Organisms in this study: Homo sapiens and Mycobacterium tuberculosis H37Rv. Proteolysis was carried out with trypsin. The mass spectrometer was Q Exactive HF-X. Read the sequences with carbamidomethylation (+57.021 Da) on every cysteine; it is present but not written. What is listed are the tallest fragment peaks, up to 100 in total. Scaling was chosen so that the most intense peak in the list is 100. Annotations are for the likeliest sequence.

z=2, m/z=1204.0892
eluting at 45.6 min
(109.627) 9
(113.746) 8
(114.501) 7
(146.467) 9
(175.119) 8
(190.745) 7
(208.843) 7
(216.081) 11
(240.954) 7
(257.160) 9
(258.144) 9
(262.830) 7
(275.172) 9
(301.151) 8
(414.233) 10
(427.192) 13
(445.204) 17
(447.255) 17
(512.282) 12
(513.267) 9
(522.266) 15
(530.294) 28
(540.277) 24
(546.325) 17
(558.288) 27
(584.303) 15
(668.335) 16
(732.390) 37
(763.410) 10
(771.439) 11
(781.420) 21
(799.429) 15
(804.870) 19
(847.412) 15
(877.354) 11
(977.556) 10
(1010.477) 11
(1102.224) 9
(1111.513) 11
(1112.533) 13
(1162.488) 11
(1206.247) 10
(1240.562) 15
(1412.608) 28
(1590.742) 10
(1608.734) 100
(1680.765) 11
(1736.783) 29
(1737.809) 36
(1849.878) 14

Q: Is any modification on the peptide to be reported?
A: No modification to report.

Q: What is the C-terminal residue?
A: Lysine, symbol K.

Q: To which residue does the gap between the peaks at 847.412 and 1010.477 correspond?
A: The interval measures 163.065 and matches tyrosine (Y), residue mass 163.063.

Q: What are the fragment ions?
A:
* 1608.734 = y15
* 732.390 = y7
* 1736.783 = y17
* 530.294 = a7
* 1412.608 = y13
* 558.288 = b7
* 540.277 = b7-H2O
* 781.420 = b10-H2O
* 804.870 = y15^2
* 447.255 = y4
* 546.325 = y5
* 1240.562 = y11
* 799.429 = b10
* 847.412 = y8
* 1849.878 = y18
* 1010.477 = y9
* 771.439 = a10
* 1111.513 = y10
* 1590.742 = y15-H2O
* 257.160 = y2-H2O
* 258.144 = b3
* 275.172 = y2
* 301.151 = int(TAQ)

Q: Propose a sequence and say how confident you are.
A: LGSSGGVLGAPVGDETYDGEVTAQK, 99%

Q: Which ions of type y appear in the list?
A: y2, y4, y5, y7, y8, y9, y10, y11, y13, y15, y17 and y18.

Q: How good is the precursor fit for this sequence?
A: Taking 1204.0848 as the calculated m/z, the error equals +3.6 ppm.

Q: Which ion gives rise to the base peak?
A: m/z: 1608.734 | Ion: y15 | Description: the last 15 residues (PVGDETYDGEVTAQK), charge 1+